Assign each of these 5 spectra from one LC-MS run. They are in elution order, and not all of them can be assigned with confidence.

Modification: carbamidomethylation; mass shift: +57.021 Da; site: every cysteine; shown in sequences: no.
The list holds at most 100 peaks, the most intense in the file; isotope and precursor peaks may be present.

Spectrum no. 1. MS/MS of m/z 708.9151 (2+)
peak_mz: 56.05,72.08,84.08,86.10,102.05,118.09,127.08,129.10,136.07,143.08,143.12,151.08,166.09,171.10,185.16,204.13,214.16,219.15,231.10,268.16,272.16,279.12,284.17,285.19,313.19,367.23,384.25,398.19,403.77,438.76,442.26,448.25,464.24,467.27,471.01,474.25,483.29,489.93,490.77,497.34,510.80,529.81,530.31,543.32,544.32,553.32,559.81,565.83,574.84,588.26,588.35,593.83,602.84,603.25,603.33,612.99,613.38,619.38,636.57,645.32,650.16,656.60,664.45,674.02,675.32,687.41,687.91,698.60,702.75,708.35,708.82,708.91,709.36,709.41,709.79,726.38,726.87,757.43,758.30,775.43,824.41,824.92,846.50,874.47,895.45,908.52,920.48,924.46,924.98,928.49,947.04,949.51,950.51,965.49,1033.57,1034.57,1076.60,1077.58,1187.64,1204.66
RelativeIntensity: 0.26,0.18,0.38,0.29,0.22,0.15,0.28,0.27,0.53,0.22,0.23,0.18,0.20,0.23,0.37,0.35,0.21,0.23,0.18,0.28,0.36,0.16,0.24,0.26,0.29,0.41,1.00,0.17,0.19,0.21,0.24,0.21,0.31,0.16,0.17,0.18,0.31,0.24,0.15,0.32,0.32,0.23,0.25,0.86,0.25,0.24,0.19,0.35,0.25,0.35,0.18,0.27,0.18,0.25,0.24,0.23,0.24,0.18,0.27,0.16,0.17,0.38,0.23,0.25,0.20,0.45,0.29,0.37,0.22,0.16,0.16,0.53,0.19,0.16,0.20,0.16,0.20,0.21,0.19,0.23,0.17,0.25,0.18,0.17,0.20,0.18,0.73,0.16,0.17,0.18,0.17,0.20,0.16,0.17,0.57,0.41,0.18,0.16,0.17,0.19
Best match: VLK(+43.01)LYDVPLSAR (prob. 0.90)
Elemental formula: C65H109N17O18
Order taken from the database: V1-L2, P8-R12
Identified fragments: 72.08: Imm-V, 86.10: Imm-L/I, 136.07: Imm-Y, 185.16: a2, 313.19: y6-NH3++, 367.23: b3-NH3, 384.25: b3, 448.25: int. K(+43.01)LY, 497.34: b4, 543.32: y5, 593.83: y10-H2O++, 602.84: y10++, 603.33: y10++ iso1, 708.91: precursor++, 709.41: precursor++ iso1, 757.43: y7, 775.43: b6, 920.48: y8, 1033.57: y9, 1034.57: y9 iso1, 1187.64: y10-NH3, 1204.66: y10

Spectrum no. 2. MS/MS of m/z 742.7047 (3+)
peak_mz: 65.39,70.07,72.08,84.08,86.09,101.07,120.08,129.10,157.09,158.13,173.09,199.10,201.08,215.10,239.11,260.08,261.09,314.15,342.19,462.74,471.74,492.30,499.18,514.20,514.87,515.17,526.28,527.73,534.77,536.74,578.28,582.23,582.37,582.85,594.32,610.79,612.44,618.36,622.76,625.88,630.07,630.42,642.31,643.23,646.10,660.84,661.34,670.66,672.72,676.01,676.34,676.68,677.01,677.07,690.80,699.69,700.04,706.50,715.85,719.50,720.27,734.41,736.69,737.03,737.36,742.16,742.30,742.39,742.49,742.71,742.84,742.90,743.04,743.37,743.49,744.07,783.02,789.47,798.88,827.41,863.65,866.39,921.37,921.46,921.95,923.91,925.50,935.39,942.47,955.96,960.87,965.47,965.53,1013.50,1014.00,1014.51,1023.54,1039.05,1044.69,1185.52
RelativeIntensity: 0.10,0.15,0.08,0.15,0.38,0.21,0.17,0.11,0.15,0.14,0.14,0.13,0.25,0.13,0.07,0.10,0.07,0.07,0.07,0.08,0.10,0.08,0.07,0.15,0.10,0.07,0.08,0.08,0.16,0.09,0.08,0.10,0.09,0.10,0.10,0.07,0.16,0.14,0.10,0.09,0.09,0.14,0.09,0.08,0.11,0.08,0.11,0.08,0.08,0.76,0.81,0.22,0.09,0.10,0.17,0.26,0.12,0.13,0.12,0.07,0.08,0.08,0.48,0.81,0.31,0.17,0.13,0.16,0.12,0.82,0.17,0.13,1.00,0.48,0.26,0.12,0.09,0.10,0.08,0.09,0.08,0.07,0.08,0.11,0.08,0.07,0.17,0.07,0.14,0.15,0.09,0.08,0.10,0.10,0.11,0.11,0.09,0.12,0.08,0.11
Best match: unidentified

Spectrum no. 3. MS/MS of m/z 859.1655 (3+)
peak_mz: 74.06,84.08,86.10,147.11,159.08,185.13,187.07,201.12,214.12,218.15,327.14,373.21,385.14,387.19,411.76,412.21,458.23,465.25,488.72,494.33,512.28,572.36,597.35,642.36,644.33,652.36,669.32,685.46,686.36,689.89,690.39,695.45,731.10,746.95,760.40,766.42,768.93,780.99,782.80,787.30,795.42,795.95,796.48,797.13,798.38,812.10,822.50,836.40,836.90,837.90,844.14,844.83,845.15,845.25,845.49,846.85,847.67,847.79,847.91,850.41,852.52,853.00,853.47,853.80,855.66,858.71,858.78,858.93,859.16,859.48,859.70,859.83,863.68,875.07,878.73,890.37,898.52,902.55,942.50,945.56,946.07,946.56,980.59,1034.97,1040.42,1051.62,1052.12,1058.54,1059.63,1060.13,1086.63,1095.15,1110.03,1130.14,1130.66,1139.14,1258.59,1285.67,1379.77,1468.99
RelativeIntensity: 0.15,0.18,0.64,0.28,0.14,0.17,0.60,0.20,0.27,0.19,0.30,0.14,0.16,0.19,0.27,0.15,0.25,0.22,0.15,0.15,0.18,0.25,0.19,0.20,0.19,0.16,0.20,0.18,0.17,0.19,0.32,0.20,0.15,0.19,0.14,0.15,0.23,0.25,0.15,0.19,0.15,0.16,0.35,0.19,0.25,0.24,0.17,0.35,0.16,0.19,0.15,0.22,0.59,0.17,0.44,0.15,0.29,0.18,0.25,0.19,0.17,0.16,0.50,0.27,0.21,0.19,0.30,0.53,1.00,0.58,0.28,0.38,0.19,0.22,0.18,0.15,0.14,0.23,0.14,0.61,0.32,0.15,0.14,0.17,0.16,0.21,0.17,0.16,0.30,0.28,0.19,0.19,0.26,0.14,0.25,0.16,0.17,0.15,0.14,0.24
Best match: GELSAGK(+43.01)SVLVLGGAGGVGTHIIQLAK (prob. 0.40); else anything else (prob. 0.60)
Identified fragments: 84.08: Imm-K-NH3, 86.10: Imm-L/I, 159.08: a2, 187.07: b2, 201.12: y2-NH3, 214.12: int. GGV, 218.15: y2, 387.19: b4, 411.76: y7++, 458.23: b5, 572.36: y5, 597.35: y12++, 669.32: b7-NH3, 685.46: y6, 686.36: b7, 689.89: y15++, 795.95: y17++, 822.50: y7, 852.52: y18++, 853.47: precursor-NH3+++, 853.80: precursor-NH3+++ iso1, 859.16: precursor+++, 945.56: y20++, 980.59: y9, 1059.63: y22++, 1060.13: y22++ iso1, 1086.63: y23-NH3++, 1095.15: y23++, 1130.14: y24-NH3++

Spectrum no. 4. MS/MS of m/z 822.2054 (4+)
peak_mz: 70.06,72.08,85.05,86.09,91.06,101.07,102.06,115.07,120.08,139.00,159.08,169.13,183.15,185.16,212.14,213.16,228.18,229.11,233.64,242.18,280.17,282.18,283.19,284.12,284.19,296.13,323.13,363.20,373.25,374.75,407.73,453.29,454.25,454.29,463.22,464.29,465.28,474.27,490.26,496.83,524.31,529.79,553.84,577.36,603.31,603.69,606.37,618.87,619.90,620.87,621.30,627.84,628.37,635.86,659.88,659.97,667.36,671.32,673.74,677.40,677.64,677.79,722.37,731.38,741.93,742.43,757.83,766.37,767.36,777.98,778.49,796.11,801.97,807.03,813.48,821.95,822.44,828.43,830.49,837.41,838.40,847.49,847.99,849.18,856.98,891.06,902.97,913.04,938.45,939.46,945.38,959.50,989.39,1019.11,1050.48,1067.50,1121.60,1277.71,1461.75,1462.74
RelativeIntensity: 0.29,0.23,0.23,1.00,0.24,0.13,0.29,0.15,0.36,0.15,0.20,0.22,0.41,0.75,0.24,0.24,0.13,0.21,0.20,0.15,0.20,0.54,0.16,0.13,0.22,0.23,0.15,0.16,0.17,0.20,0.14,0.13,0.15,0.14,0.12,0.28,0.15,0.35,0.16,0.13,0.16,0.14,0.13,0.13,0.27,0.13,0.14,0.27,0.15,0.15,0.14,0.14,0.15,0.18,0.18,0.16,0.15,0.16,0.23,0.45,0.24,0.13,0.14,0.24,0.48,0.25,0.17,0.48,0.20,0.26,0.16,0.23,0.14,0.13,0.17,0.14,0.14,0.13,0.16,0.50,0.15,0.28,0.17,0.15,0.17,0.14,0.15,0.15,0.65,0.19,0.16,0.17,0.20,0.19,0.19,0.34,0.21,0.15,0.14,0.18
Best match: VIALKPK(+43.01)NLSFVEAASLPLAIETAYEGLER (prob. 0.25); else VIALK(+43.01)PKNLSFVEAASLPLAIETAYEGLER (prob. 0.10); else anything else (prob. 0.65)
Identified fragments, assuming the first: 70.06: Imm-P, 72.08: Imm-V, 86.09: Imm-L/I, 102.06: Imm-E, 120.08: Imm-F, 185.16: a2, 213.16: b2, 282.18: int. PLA, 284.19: b3, 454.29: b8++, 474.27: y4, 524.31: int. PLAIE, 603.31: y5, 618.87: b11-H2O++, 677.40: b12++, 722.37: y13-H2O++, 731.38: y13++, 741.93: b13++, 742.43: b13++ iso1, 766.37: y6, 837.41: y7, 847.49: b16-H2O++, 847.99: b16-H2O++ iso1, 913.04: b17++, 938.45: y8, 939.46: y8 iso1, 1050.48: y9-NH3, 1067.50: y9, 1461.75: y13

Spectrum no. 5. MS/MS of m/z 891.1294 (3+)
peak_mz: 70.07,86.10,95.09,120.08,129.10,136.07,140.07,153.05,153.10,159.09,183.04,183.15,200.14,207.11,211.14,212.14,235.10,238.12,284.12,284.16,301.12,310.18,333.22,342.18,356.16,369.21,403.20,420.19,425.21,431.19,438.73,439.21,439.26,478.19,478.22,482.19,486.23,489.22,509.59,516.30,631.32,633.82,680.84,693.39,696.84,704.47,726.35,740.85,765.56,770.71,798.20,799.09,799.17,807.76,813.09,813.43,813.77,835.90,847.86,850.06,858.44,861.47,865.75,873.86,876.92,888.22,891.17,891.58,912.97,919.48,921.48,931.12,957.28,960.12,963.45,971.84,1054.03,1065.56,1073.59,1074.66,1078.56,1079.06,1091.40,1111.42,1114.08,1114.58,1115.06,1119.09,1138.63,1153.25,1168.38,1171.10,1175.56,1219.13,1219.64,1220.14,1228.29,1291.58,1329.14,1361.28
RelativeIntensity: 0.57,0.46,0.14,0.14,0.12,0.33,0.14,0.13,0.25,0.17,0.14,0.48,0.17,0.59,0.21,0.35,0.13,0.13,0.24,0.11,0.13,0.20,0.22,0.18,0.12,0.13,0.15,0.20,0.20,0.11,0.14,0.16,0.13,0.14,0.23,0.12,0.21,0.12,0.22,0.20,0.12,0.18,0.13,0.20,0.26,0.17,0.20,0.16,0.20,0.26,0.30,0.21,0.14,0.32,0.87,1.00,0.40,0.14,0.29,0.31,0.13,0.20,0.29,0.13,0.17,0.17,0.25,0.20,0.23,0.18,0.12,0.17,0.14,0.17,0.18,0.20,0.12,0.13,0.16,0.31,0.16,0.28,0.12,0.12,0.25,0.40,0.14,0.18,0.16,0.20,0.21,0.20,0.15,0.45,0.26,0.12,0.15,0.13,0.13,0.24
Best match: none found

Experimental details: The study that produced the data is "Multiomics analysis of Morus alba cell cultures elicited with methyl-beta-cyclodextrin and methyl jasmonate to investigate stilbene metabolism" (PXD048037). The sample is from Morus alba. Sample details: material: suspension culture cells; extract: total protein, phenol extraction, tryptic digest. The peptides result from digestion with trypsin. Instrument used: 6550 iFunnel Q-TOF LC/MS. Fragmentation used: CID.